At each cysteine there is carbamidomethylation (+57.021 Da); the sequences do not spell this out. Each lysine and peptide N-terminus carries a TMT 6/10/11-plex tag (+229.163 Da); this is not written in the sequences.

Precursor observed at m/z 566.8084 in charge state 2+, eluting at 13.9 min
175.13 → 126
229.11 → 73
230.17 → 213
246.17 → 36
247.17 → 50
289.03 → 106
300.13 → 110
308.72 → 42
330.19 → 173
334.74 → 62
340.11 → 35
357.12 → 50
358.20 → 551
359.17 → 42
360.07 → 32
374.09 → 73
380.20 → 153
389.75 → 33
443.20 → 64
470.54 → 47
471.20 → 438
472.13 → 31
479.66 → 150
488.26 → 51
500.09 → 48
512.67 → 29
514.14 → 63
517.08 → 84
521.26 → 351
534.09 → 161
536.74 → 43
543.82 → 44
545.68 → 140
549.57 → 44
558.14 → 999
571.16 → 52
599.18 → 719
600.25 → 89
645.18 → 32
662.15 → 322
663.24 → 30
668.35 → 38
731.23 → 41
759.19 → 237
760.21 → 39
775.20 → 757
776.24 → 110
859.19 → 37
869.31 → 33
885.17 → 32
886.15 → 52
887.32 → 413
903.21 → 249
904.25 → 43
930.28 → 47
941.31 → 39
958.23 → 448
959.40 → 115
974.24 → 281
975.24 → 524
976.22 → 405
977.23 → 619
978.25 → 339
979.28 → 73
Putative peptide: QLQCQAR (99%)
Modifications: only the fixed ones; Elemental formula: C43[13C]4H82N15[15N]O14S; Theoretical neutral mass: 1131.6022 Da; Cleavages seen: 6 of 6; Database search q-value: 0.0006; Source protein: Golgb1 protein (Golgb1, B2RWW2); Residues: 1229-1235; Protein's organism: Mus musculus; Neutral mass: 1131.602 Da
Fragment annotation: 175.13 y1; 229.11 y2-NH3; 246.17 y2; 330.19 a1; 357.12 y3-NH3; 358.20 b1; 359.17 b1 isotope; 374.09 y3; 443.20 a2; 471.20 b2; 472.13 b2 isotope; 517.08 y4-NH3; 534.09 y4; 558.14 parent-H2O++; 571.16 a3; 599.18 b3; 600.25 b3 isotope; 645.18 y5-NH3; 662.15 y5; 663.24 y5 isotope; 731.23 a4; 759.19 b4; 760.21 b4 isotope; 775.20 y6; 776.24 y6 isotope; 869.31 b5-H2O; 887.32 b5; 941.31 b6-NH3; 958.23 b6; 959.40 b6 isotope

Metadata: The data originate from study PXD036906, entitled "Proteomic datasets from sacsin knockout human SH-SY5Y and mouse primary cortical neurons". Origin (species): Mus musculus. Peptides were generated by digestion with trypsin. Precursors were fragmented using CID. Fragment m/z values are accurate only to about 0.5.